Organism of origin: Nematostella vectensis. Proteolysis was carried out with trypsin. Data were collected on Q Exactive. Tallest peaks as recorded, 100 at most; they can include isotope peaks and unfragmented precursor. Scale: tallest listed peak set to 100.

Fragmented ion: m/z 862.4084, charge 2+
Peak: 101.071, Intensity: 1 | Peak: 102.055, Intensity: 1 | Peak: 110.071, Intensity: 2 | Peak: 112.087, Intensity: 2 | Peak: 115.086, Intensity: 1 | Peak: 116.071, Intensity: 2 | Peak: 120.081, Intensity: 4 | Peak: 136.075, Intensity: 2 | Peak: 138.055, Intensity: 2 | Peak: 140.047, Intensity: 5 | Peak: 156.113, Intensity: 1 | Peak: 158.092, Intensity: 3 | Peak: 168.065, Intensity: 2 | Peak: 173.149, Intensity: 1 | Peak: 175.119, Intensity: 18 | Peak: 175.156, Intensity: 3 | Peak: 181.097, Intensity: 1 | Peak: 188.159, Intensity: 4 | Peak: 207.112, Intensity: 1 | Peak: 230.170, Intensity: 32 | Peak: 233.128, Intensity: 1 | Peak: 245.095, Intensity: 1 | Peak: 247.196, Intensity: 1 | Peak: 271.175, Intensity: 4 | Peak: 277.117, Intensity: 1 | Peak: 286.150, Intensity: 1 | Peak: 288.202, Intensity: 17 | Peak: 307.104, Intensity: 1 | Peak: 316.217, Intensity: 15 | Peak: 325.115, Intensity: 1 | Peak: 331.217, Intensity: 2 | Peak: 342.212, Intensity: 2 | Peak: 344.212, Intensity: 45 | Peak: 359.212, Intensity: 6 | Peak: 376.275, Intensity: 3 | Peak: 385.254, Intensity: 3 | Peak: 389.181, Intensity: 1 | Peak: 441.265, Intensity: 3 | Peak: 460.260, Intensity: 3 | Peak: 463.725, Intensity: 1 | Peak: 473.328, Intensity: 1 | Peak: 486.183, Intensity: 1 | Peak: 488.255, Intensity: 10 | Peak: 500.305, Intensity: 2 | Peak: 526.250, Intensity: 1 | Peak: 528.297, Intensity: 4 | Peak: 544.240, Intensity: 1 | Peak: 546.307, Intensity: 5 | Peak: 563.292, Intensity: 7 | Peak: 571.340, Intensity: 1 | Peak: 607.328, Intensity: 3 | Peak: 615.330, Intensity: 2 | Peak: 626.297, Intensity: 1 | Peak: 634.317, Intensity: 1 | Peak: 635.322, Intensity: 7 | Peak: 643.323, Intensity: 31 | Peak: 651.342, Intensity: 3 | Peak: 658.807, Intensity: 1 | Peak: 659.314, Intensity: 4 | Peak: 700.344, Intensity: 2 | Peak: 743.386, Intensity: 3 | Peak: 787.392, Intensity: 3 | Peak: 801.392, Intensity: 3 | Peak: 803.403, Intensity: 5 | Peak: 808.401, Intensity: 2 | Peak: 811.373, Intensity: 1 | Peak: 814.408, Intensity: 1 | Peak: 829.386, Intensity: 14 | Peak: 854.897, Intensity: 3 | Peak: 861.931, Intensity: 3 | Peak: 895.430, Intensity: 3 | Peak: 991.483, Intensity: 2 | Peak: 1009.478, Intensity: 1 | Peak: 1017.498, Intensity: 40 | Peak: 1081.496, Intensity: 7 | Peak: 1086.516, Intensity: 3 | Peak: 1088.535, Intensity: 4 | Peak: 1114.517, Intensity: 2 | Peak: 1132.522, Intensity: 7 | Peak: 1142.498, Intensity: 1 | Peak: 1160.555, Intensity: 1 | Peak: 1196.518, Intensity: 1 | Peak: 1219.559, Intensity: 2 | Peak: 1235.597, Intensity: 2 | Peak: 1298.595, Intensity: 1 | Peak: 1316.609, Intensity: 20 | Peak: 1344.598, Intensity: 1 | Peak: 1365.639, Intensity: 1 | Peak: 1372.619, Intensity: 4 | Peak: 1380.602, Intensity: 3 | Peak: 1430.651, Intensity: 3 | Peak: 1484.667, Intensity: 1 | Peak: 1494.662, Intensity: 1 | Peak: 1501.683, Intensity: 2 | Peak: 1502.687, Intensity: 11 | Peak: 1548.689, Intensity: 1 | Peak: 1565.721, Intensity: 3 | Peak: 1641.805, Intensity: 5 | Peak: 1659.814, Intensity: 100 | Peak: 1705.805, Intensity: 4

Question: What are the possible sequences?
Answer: [TMT6plex]-NPSN[Deamidated]GEPM[Oxidation]SFELR
Est. probability: 90%
Also possible: [TMT6plex]-NPSN[Deamidated]GEP[Oxidation]MSFELR (prob. 10%)

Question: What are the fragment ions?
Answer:
- E immonium, 102.06
- R-17 immonium, 112.09
- F immonium, 120.08
- y1-17, 158.09
- y1, 175.12
- intact tag, 230.17
- y2-17, 271.18
- y2, 288.20
- a1, 316.22
- b1, 344.21
- b2, 441.27
- int. PSN[Deamidated]GE, 486.18
- a3, 500.31
- b3, 528.30
- y4-18, 546.31
- a4, 615.33
- b4-17, 626.30
- y5-17, 634.32
- b4, 643.32
- y5, 651.34
- b5, 700.34
- a6, 801.39
- b6-18, 811.37
- b6, 829.39
- y7, 895.43
- b8-64, 1009.48
- y9-64, 1017.50
- y9, 1081.50
- y10-64, 1132.52
- b9-18, 1142.50
- y10, 1196.52
- y11-64, 1219.56
- y12-64, 1316.61
- b11-64, 1372.62
- y12, 1380.60

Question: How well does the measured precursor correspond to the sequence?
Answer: The calculated value is m/z 862.4116, and the resulting error is -3.7 ppm.

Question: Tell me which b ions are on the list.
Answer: b1, b2, b3, b4, b5 and b6.

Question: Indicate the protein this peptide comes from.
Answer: Uncharacterized protein (NEMVEDRAFT_v1g246962, A7SRM2), residues 189 to 201.